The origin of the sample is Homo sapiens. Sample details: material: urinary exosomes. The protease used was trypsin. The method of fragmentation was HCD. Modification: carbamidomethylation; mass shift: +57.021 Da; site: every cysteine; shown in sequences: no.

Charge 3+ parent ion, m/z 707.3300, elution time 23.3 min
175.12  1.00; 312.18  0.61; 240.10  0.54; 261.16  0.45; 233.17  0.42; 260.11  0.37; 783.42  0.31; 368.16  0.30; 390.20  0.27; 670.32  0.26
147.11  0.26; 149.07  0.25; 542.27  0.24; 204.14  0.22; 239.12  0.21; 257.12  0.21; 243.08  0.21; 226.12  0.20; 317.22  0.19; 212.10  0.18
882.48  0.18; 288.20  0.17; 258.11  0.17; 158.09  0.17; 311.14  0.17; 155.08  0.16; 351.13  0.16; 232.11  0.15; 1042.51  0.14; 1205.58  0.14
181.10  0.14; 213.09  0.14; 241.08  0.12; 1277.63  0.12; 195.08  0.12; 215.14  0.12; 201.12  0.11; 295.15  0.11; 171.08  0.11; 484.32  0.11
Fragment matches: y1-NH3+ = 158.09, y1+ = 175.12, a2+ = 232.11, int QE-H2O = 240.10, b2-NH3+ = 243.08, int QQ = 257.12, int QE = 258.11, b2+ = 260.11, y2-NH3+ = 295.15, y2+ = 312.18, int TEH = 368.16, y4+ = 542.27, y5+ = 670.32, y6+ = 783.42, y7+ = 882.48, y8+ = 1042.51, y9+ = 1205.58
Sequence: MQEQQQAAYCVIQTEHR (prob. 0.99)
Mods: only the fixed ones
Molecular formula: C87H138N28O30S2
Precursor error: +5.0 ppm
Source protein: Solute carrier family 13 member 2 (SLC13A2, Q13183)
Residues: 304-320
Species: Homo sapiens